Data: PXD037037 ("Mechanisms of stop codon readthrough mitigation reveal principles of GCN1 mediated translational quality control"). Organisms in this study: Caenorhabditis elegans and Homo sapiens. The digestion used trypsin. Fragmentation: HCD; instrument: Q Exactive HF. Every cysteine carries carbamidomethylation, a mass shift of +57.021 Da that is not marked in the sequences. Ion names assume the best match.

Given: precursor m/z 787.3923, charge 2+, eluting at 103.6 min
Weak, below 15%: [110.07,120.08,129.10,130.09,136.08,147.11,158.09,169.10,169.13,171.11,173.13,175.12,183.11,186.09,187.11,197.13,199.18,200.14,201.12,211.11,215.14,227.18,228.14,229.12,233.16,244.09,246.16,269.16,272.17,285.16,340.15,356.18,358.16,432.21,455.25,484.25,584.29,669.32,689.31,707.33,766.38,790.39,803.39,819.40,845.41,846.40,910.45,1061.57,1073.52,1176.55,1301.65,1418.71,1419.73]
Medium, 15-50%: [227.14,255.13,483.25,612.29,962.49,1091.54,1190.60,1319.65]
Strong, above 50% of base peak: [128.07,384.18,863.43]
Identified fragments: -
Candidate sequences: no reliable match
Precursor neutral mass: 1572.770 Da